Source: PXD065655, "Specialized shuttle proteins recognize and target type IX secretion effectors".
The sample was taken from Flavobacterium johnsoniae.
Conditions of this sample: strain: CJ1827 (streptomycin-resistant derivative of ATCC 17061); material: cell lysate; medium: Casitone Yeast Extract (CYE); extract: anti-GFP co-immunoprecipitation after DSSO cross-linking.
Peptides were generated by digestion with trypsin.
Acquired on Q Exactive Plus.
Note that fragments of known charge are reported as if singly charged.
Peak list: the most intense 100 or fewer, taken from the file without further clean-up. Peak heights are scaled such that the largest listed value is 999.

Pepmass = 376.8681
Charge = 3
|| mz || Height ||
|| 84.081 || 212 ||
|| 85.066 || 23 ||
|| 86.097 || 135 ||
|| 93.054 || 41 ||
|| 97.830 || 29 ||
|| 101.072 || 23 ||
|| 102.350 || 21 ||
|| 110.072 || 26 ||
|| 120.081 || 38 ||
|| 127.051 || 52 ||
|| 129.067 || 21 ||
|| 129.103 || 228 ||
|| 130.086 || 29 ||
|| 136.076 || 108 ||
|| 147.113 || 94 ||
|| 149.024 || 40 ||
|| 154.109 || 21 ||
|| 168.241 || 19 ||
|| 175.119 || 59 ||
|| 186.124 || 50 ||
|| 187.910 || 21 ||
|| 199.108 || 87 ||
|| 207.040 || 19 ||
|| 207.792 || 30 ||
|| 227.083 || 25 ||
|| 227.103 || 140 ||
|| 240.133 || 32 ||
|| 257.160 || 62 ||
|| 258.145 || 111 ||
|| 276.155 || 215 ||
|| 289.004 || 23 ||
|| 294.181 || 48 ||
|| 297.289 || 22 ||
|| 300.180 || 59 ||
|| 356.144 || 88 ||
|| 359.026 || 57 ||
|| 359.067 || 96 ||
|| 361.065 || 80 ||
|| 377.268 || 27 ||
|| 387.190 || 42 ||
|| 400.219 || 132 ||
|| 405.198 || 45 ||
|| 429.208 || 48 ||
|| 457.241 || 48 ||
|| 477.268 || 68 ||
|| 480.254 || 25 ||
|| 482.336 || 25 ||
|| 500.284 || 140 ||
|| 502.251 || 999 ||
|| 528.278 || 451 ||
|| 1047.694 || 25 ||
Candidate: AGKDGVVPEEK
Match confidence: 0.99
Modifications: none
Elemental formula: C48H81N13O18
Calculated monoisotopic mass: 1127.5823 Da
Mass error: +0.2 ppm
Matched intensity: 71%
Measured neutral mass: 1127.582 Da
Explained peaks:
84.081  immonium K-NH3
101.072  a2
129.067  b2
129.103  y1-H2O
130.086  y1-NH3
147.113  y1
186.124  int GK
199.108  int PE-CO
227.103  int PE
240.133  b3-NH3
257.160  b3
258.145  y2-H2O
276.155  y2
356.144  int PEE
387.190  y3-H2O
400.219  int KDGV
405.198  y3
429.208  b5
500.284  a6
502.251  y4
528.278  b6